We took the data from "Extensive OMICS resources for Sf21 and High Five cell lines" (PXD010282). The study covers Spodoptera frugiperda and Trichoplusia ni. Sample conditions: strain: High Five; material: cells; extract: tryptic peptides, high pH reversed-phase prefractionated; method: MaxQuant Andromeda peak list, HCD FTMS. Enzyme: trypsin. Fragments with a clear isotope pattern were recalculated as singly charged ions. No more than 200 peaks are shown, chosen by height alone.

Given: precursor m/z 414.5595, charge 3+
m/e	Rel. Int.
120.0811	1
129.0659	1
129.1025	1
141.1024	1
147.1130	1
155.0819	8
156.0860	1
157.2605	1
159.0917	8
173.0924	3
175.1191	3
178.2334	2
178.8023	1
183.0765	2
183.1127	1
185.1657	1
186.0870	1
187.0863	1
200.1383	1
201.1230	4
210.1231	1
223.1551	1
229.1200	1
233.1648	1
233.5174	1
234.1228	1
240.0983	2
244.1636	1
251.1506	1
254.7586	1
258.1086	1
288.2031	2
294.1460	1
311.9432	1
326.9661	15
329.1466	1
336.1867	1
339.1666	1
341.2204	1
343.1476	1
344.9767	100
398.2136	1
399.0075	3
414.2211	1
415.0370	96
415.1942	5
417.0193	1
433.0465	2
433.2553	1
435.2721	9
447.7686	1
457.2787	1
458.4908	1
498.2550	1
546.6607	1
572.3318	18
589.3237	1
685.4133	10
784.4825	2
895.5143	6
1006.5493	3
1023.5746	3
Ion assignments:
m/z 175.1191: y1+ +R
m/z 288.2031: y2+ +L
m/z 435.2721: y3+ +F
m/z 572.3318: y4+ +H
m/z 685.4133: y5+ +L
m/z 784.4825: y6+ +V
m/z 895.5143: y7-NH3+
m/z 1023.5746: y8-H2O+
m/z 183.0765: b2-H2O+
m/z 173.0924: a2+
m/z 329.1466: int. AEQ
m/z 341.2204: int. QVL
m/z 120.0811: Imm-F
Top hit: EAEQVLHFLR (0.99)
Mods: none
Chemical formula: C56H88N16O16
Calculated monoisotopic mass: 1240.6564 Da
Precursor error: +0.2 ppm
Share of listed intensity explained: 18%
Backbone bonds with an ion: 6 of 9